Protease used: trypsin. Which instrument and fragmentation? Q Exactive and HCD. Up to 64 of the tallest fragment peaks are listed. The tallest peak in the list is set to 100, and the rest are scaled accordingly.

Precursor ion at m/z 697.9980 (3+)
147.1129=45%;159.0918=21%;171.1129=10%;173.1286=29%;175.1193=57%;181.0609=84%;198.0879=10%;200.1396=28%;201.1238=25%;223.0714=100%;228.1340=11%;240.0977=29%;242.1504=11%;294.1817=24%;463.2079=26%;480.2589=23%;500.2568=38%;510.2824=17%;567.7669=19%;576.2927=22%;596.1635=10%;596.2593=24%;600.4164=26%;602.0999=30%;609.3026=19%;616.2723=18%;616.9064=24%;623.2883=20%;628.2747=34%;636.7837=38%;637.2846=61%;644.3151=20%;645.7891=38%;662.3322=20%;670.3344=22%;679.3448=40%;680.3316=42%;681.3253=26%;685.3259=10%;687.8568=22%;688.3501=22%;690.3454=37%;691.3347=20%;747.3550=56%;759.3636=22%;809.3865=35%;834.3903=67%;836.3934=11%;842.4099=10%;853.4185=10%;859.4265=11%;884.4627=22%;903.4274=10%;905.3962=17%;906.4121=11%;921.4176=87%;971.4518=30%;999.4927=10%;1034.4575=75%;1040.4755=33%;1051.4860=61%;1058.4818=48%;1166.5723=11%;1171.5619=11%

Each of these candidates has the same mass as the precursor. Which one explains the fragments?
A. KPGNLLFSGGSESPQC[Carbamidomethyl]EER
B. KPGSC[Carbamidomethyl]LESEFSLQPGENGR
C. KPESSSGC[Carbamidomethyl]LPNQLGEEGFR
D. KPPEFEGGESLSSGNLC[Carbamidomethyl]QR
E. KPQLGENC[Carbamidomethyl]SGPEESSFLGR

Candidate D: KPPEFEGGESLSSGNLC[Carbamidomethyl]QR.

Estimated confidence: near certain, 99%
Peak annotations:
mz,ion
175.1193,y1
463.2079,y3
576.2927,y4
645.7891,y12-NH3²⁺
690.3454,y5
747.3550,y6
834.3903,y7
842.4099,b8
903.4274,y8-H2O
921.4176,y8
971.4518,b9
1040.4755,b10-H2O
1058.4818,b10
1171.5619,b11